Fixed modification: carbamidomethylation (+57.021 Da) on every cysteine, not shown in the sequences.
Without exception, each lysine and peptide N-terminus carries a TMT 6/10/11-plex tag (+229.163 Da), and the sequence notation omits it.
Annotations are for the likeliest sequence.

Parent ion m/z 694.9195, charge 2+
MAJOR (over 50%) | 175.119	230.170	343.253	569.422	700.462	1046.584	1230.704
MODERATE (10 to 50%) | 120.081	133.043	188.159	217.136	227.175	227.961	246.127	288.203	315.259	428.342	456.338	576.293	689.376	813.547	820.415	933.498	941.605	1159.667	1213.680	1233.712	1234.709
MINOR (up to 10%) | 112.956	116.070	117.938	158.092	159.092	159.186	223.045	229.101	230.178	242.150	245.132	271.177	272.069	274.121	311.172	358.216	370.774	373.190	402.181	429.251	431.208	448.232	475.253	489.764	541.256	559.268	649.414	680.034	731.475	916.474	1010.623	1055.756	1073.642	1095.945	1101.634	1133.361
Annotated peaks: [(175.12, "y1"), (288.20, "y2"), (448.23, "y3"), (576.29, "y4"), (689.38, "y5"), (820.42, "y6"), (933.50, "y7"), (1046.58, "y8"), (343.25, "b1"), (456.34, "b2"), (569.42, "b3"), (700.46, "b4"), (813.55, "b5"), (941.61, "b6"), (1101.63, "b7"), (158.09, "y1-17"), (271.18, "y2-17"), (431.21, "y3-17"), (559.27, "y4-17"), (916.47, "y7-17"), (315.26, "a1"), (428.34, "a2"), (1073.64, "a7"), (217.14, "internal-LM-28"), (227.18, "internal-LL"), (242.15, "internal-LQ"), (245.13, "internal-LM"), (246.13, "internal-CI-28"), (274.12, "internal-CI"), (358.22, "internal-LLM"), (373.19, "internal-MLQ"), (402.18, "internal-LQC"), (133.04, "immonium C(cam)"), (230.17, "intact tag")]
Peptide matches:
1. LLLMLQCIR, probability 99%
Modified residues: only the fixed ones
Molecular formula: C59[13C]4H114N15[15N]O14S2
Share of listed intensity explained: 70%
Source protein: N(Alpha)-acetyltransferase 15/16, isoform A (Naa15-16, Q9VWI2)
Position in protein: 693-701
Observed mass: 1387.824 Da
Residues the ladder does not order: none

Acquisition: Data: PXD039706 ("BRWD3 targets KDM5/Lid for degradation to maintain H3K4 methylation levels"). The origin of the sample is Drosophila melanogaster. Sample conditions: material: embryos; time: 18-24 h after egg laying; extract: anti-HA immunoprecipitation; mixed conditions: BRWD3-HA IP and Oregon-R control IP, 3 replicates each. Digestion enzyme: trypsin. Precursors were fragmented using HCD; instrument: Orbitrap Fusion.